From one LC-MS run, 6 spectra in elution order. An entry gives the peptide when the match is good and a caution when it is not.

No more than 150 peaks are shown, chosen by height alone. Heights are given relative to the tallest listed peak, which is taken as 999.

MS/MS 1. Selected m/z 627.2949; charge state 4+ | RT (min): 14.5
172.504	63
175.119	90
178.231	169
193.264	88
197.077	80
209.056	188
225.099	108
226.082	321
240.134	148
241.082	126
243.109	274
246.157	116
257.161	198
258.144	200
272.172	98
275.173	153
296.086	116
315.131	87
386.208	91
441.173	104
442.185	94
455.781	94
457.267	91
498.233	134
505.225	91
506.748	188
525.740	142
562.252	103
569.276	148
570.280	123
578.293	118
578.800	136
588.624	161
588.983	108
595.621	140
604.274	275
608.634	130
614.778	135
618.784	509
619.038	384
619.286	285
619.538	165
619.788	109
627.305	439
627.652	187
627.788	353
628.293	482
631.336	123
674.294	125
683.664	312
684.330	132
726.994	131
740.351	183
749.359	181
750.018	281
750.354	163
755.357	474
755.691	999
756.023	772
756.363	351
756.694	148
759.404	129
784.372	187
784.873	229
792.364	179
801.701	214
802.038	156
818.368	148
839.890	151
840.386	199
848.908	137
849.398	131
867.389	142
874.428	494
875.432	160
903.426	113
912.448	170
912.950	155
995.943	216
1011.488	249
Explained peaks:
755.69: y(19)+++ isotope
756.02: y(19)+++ 2nd isotope
874.43: y(7)+
755.36: y(19)+++
756.36: y(19)+++ 3rd isotope
226.08: b(2)-NH3+
243.11: b(2)+
1011.49: y(8)+
784.87: y(13)++ isotope
258.14: y(2)-NH3+
840.39: y(14)-NH3++ isotope
257.16: y(2)-H2O+
784.37: y(13)++
912.45: y(15)++
875.43: y(7)+ isotope
912.95: y(15)++ isotope
275.17: y(2)+
839.89: y(14)-NH3++
684.33: y(11)++
608.63: y(15)+++
759.40: y(6)+
631.34: y(5)+
225.10: b(2)-H2O+
441.17: b(4)-H2O+
386.21: y(3)-H2O+
Candidate peptides:
1. NQSESHKQAEENLHDQVQEQK (0.90)

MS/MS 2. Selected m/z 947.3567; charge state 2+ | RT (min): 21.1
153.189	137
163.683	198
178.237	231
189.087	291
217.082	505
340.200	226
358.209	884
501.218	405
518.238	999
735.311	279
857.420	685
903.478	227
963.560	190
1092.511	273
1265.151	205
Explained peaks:
518.24: y(4)+
358.21: y(3)+
857.42: y(7)+
217.08: b(2)+
501.22: y(4)-NH3+
189.09: a(2)+
340.20: y(3)-H2O+
Candidate peptides:
1. SETSS[+79.9663]NPSS[+79.9663]PEIC[+57.0215]PNK (0.30)
2. SETSSNPS[+79.9663]S[+79.9663]PEIC[+57.0215]PNK (0.15)
3. SETS[+79.9663]SNPSS[+79.9663]PEIC[+57.0215]PNK (0.10)
4. SETS[+79.9663]S[+79.9663]NPSSPEIC[+57.0215]PNK (0.10)

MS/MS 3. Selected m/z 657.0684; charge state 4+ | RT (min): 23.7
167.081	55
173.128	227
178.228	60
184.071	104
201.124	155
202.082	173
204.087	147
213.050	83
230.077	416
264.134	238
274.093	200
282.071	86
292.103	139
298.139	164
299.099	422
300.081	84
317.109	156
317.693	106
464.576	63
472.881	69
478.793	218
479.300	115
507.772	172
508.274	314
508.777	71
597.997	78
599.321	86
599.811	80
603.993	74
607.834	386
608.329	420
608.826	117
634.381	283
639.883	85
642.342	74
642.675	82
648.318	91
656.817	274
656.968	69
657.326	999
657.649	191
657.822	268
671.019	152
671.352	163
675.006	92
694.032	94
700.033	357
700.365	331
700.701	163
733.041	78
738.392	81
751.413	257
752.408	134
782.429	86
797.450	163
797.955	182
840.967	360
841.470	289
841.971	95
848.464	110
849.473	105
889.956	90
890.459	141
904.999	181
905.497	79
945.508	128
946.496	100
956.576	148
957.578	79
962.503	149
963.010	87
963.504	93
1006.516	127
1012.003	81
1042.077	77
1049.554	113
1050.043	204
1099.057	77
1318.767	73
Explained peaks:
299.10: b(3)-H2O+
230.08: b(2)+
840.97: y(15)-H3PO4++
841.47: y(15)-H3PO4++ isotope
634.38: y(5)+
478.79: y(8)++
797.96: y(14)-H3PO4++ isotope
905.00: y(16)-H3PO4++
202.08: a(2)+
797.45: y(14)-H3PO4++
317.11: b(3)+
962.50: y(17)-H3PO4++
956.58: y(8)+
890.46: y(15)++ isotope
317.69: y(5)++
841.97: y(15)-H3PO4++ 2nd isotope
963.50: y(17)-H3PO4++ 2nd isotope
889.96: y(15)++
963.01: y(17)-H3PO4++ isotope
639.88: y(11)-H3PO4++
300.08: b(3)-NH3+
213.05: b(2)-NH3+
957.58: y(8)+ isotope
905.50: y(16)-H3PO4++ isotope
Candidate peptides:
1. NDSLSSDQSESVRPS[+79.9663]PPKPHRPK (0.95)

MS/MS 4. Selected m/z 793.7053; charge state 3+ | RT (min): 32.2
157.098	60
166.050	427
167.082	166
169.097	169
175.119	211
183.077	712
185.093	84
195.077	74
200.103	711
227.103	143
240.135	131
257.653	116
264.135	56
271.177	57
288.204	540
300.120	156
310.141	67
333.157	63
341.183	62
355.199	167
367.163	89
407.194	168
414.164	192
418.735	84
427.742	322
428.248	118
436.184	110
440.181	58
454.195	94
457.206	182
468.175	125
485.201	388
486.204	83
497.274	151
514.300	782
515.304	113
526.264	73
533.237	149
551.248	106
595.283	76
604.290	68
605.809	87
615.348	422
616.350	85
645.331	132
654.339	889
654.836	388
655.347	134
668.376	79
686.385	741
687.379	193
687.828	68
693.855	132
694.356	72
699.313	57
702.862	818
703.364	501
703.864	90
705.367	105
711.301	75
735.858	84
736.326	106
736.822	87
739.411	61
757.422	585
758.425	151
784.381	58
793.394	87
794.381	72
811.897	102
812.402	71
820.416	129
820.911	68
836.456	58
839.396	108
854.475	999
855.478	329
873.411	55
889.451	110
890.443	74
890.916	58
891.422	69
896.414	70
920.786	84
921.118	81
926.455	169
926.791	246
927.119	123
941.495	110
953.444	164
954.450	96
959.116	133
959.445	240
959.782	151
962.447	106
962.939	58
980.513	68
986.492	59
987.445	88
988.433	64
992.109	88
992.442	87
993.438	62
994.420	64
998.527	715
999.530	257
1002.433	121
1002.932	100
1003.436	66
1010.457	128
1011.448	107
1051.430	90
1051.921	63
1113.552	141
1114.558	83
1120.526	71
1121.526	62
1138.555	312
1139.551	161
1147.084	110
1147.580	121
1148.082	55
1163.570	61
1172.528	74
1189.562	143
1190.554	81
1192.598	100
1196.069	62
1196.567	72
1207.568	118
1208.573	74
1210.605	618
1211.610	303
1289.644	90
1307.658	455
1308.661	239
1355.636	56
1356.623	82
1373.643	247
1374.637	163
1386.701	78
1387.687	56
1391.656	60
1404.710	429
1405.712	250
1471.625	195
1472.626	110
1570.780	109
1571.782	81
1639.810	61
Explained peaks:
288.20: y(2)+
175.12: y(1)+
1189.56: y(11)-H3PO4+
987.45: y(18)-NH3++
595.28: y(11)-H3PO4++
890.44: y(17)-H3PO4++
271.18: y(2)-NH3+
Candidate peptides:
1. SGMLLTGFITAAAS[+79.9663]ET[+79.9663]PVPSLR (0.25)
2. SGMLLTGFITAAASET[+79.9663]PVPS[+79.9663]LR (0.15)
3. SGMLLTGFITAAAS[+79.9663]ETPVPS[+79.9663]LR (0.15)

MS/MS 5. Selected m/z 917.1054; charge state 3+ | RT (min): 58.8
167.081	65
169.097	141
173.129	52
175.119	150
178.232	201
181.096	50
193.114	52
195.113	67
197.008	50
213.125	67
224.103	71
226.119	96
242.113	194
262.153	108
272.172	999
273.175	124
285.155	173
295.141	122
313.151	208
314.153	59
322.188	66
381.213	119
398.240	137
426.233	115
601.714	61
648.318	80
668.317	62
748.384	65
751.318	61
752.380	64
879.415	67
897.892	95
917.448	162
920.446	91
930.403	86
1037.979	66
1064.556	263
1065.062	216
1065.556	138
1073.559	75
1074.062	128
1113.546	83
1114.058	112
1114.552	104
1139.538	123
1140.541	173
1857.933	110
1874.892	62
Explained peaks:
272.17: y(2)+
313.15: b(4)+
242.11: b(3)+
285.16: a(4)+
175.12: y(1)+
169.10: internal PA
398.24: a(5)+
273.18: y(2)+ isotope
295.14: b(4)-H2O+
426.23: b(5)+
226.12: internal GPA
1113.55: y(20)-H3PO4++
1073.56: b(12)-H2O+
224.10: b(3)-H2O+
195.11: internal PP
668.32: y(11)++
314.15: b(4)+ isotope
Candidate peptides:
1. SGPALPPEGTLARS[+79.9663]PSIDS[+79.9663]IQKDPR (0.40)
2. SGPALPPEGTLARS[+79.9663]PS[+79.9663]IDSIQKDPR (0.30)
3. SGPALPPEGT[+79.9663]LARSPSIDS[+79.9663]IQKDPR (0.05)

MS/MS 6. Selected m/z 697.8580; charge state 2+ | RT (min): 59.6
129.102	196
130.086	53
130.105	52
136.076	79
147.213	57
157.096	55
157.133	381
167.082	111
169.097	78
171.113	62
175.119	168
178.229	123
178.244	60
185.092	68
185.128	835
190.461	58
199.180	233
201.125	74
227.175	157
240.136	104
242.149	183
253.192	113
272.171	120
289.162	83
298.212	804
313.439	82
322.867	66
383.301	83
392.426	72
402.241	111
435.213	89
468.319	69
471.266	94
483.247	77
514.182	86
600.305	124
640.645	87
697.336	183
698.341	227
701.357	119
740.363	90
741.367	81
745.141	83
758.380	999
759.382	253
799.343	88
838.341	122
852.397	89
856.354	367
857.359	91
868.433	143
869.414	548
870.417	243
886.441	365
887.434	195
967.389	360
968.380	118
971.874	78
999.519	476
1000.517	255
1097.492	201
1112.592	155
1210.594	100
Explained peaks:
758.38: y(7)-H3PO4+
185.13: b(2)+
298.21: b(3)+
999.52: y(9)-H3PO4+
157.13: a(2)+
856.35: y(7)+
886.44: y(8)-H3PO4+
967.39: y(8)-NH3+
1000.52: y(9)-H3PO4+ isotope
759.38: y(7)-H3PO4+ isotope
199.18: internal LL-CO
1097.49: y(9)+
242.15: internal LQ
175.12: y(1)+
227.18: internal LL
1112.59: y(10)-H3PO4+
600.31: y(5)-H3PO4+
838.34: y(7)-H2O+
701.36: y(6)-H3PO4+
402.24: y(3)+
1210.59: y(10)+
471.27: y(4)-H3PO4+
857.36: y(7)+ isotope
799.34: y(6)+
289.16: y(2)+
468.32: internal LLLQ
Candidate peptides:
1. ALLLQGTES[+79.9663]LNR (0.98)

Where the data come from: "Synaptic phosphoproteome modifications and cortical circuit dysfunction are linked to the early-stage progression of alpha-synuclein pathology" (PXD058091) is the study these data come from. Sample source (organism): Mus musculus. Mice were injected in the cortex or striatum with mouse alpha-synuclein preformed fibrils (PFFs) or monomeric alpha-synuclein as control to model early synucleinopathy. Phosphoproteomics of sensorimotor cortex homogenates 3 months post-injection compares PFF- versus monomer-injected animals for each injection site. Experimental condition: strain: C57; material: sensorimotor cortex homogenate; treatment: alpha-synuclein preformed fibrils; time: 3 months post-injection; extract: phosphopeptide enrichment (PolyMAC). Proteolysis: trypsin. The mass spectrometer used was Orbitrap Fusion Lumos, with HCD as the fragmentation method.